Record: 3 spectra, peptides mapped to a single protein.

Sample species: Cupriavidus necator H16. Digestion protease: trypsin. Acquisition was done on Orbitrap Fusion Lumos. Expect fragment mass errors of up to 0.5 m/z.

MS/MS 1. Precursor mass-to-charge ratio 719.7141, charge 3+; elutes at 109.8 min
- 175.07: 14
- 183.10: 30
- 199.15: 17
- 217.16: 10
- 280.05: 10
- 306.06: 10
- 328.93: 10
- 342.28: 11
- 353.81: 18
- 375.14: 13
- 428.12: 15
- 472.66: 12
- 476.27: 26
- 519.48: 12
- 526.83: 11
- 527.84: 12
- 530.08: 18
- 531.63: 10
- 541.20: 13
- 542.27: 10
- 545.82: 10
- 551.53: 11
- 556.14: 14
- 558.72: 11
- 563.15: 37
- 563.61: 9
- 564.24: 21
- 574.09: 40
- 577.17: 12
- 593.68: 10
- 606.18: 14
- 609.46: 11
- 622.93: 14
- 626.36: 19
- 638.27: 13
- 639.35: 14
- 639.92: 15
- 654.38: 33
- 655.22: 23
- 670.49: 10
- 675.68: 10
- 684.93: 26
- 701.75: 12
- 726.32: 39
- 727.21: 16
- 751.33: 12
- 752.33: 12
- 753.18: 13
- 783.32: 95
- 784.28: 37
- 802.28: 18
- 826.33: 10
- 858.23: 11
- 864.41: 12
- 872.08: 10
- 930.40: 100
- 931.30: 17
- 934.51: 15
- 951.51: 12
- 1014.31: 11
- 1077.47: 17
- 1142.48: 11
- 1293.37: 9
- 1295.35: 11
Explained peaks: y(1) +R at 175.07, y(3) +SL at 375.14, y(4) +T at 476.27, y(5) +S at 563.15, y(6) +Y at 726.32, y(7) +G at 783.32, y(8) +F at 930.40, y(9) +M[Oxidation] at 1077.47, b(6) at 654.38, b(7) +P at 751.33, b(8) +L at 864.41, b(9) +S at 951.51, a(2) at 199.15, a(6) at 626.36, y(6) isotope at 727.21, y(7) isotope at 784.28, y(8) isotope at 931.30
Proposed peptide: IIKAEVPLSEM[Oxidation]FGYSTSLR, probability 0.99

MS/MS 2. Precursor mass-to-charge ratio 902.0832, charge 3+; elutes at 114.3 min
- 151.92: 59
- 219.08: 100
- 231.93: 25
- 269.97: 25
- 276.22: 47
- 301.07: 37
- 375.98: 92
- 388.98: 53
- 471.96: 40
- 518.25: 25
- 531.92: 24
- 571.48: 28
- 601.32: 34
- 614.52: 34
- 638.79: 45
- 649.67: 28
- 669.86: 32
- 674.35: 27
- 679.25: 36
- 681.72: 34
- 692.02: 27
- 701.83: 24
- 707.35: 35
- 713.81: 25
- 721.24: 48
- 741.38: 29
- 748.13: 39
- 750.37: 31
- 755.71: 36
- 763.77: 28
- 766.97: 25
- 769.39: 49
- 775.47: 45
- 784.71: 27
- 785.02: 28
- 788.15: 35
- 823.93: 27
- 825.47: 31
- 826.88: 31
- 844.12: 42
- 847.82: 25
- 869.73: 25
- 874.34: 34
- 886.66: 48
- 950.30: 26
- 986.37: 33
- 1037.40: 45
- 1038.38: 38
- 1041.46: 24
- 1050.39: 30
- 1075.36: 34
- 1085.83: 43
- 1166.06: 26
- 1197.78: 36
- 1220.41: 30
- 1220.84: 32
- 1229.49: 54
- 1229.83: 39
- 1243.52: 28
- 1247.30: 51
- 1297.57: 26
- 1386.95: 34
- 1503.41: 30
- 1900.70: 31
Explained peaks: y(2) +TR at 276.22, y(3) +L at 388.98, y(4) +E at 518.25, y(8) at 874.34, y(9) +Y at 1037.40, y(12)++ +M[Oxidation]EK at 721.24, y(16)++ at 950.30, y(17)++ +A at 986.37, y(18)++ +E at 1050.39, y(19)++ +A at 1085.83, y(20)+++ +A at 748.13, y(22)++ +ES at 1229.49, b(3) +M[Oxidation]VE at 375.98, b(4)++ +S at 231.93, y(18)-H2O++ at 1041.46, y(22)-H2O++ at 1220.41, b(15)-H2O++ at 825.47, a(2) at 219.08
Proposed peptide: M[Oxidation]VESAAEASEELM[Oxidation]EKYLGGEELTR, probability 0.99

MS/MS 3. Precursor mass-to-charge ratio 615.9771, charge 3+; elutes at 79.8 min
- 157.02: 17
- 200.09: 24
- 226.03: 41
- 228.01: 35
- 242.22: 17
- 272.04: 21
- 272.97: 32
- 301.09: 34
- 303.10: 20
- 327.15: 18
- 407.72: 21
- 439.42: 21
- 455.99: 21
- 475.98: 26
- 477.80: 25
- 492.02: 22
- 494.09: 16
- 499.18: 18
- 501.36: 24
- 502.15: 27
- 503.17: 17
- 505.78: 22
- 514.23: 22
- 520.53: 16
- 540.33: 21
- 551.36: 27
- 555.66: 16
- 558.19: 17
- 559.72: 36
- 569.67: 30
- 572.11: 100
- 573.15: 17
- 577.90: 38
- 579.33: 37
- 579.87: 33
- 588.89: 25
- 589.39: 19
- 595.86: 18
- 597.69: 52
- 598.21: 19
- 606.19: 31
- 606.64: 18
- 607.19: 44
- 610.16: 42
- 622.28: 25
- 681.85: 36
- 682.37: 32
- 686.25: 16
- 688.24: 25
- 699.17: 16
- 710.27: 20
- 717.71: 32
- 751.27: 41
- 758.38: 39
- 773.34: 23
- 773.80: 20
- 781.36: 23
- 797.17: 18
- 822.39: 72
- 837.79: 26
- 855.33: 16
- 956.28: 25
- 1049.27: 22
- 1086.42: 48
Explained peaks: y(5) at 551.36, y(6) +A at 622.28, y(7) +E at 751.27, y(8) +A at 822.39, y(11)++ +KNI at 589.39, y(15)++ at 773.34, y(16)++ +Y at 855.33, b(2) +HY at 301.09, b(4) +AE at 501.36, b(5) +A at 572.11, b(7) +PK at 797.17, y(2)-H2O at 200.09, a(2) at 272.97, p-H2O+++ at 610.16, b(5) isotope at 573.15
Proposed peptide: HYAEAPKNIAEAVM[Oxidation]SAK, probability 0.99

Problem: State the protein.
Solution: Elongation factor G (fusA, Q0K611).

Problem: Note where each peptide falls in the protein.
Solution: MVESAAEASEELMEKYLGGEELTR (222-245), IIKAEVPLSEMFGYSTSLR (651-669), HYAEAPKNIAEAVMSAK (684-700).

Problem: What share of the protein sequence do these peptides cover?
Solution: Out of 702 residues, 60; that is 9%.